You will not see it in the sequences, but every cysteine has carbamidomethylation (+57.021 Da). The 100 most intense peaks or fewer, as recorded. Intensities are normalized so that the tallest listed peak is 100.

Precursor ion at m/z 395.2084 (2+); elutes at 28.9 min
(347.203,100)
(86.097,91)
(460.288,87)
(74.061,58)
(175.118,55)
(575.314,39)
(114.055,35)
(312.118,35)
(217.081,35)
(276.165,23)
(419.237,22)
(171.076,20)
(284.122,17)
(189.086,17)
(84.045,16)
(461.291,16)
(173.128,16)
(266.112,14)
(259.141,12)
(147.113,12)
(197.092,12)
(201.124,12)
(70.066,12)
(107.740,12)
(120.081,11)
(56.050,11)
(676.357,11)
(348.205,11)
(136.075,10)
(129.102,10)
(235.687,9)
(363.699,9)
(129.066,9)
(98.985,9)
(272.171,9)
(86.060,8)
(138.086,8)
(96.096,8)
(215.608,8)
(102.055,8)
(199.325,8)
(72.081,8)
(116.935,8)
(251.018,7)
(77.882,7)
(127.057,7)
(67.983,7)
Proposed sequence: (ac)-ATDIATR (very strong)
Modifications: acetylation on the N-terminus | Formula: C32H56N10O13 | Monoisotopic mass: 788.4028 Da | Precursor error: -0.7 ppm | Backbone bonds with an ion: 6 of 6 | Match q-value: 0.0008 | Order not shown by the fragments: none
Peaks accounted for:
y3	347.20
imm L/I	86.10
y4	460.29
imm T	74.06
y1	175.12
y5	575.31
b1	114.06
b3-H2O	312.12
internal-TD	217.08
y2	276.17
internal-TD-CO	189.09
y4 isotope	461.29
y2-NH3	259.14
b2-H2O	197.09
y6	676.36
y3 isotope	348.21
a1	86.06

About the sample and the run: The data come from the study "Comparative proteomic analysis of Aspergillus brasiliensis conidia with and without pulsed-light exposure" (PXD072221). Derived from Aspergillus brasiliensis CBS 101740. Proteins briefly migrated in SDS-PAGE, excised as a single band, cysteines alkylated, trypsin digested; label-free LC-MS/MS on a Q Exactive HF. Sample details: strain: CBS 101740; material: conidia; treatment: untreated control; dose: 0 J/cm2. Enzyme: trypsin. Instrument = Q Exactive HF.